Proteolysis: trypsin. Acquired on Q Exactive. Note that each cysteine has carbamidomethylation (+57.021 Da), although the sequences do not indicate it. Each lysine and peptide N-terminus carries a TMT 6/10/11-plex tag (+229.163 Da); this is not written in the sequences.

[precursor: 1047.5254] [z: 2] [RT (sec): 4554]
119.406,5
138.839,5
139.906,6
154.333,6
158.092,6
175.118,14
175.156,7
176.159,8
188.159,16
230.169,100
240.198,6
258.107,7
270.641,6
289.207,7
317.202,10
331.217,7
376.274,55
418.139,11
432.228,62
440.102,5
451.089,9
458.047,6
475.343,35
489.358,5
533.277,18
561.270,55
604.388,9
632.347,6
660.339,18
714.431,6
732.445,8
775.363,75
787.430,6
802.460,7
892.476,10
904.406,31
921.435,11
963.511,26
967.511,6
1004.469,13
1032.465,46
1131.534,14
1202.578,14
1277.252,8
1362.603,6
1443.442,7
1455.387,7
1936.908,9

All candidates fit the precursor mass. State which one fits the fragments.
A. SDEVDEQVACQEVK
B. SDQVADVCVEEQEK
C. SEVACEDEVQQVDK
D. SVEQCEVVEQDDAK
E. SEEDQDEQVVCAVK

Candidate A. b and y ions matched in the spectrum: 16 for A, 3 for B, 3 for C, 3 for D and 3 for E.

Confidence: secure
Identified fragments: whole tag (230.17), internal EQ (258.11), a1+ (289.21), b1+ (317.20), y1+ (376.27), internal CQE (418.14), b2+ (432.23), y2+ (475.34), a3+ (533.28), b3+ (561.27), y3+ (604.39), a4+ (632.35), b4+ (660.34), y4-H2O+ (714.43), y4+ (732.45), b5+ (775.36), y5+ (892.48), b6+ (904.41), y6+ (963.51), a7+ (1004.47), b7+ (1032.47), b8+ (1131.53), b9+ (1202.58), b10+ (1362.60)